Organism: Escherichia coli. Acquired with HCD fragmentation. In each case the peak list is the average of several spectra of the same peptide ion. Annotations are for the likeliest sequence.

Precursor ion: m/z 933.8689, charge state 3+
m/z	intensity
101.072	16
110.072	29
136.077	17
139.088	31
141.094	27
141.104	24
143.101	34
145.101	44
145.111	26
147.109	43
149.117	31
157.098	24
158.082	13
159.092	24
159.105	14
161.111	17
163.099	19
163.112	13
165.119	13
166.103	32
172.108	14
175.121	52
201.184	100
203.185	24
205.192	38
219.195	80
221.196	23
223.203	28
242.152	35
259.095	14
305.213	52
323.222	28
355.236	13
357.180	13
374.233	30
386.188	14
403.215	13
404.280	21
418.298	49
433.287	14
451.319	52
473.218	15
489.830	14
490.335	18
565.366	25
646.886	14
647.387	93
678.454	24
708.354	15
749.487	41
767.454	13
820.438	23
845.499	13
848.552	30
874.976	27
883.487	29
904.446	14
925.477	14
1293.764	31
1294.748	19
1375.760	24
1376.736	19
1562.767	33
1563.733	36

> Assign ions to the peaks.
451.319,y1 +K[+304.2054]
565.366,y2 +N
678.454,y3 +L
749.487,y4 +A
848.552,y5 +V
433.287,b2++ +[+304.2054]-K[+304.2054]Q
489.830,b3++ +L
1293.764,b6 +AED
647.387,b6++
883.487,b10++
874.976,b10-NH3++
473.218,int PFNN
101.072,Q immonium
159.092,W immonium
305.213,tag ion
1294.748,b6 M+1

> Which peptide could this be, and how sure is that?
[+304.2054]-K[+304.2054]QLAEDPFNNWVALNK[+304.2054]
How sure: 99%

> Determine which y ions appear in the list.
y1, y2, y3, y4 and y5.

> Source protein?
Small ribosomal subunit protein bS1 (rpsA, P0AG67), residues 434 to 449.

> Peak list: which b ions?
b2, b3, b6 and b10.

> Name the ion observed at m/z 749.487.
That's y4 at m/z 749.487, in other words the last 4 residues (ALNK), charge 1+.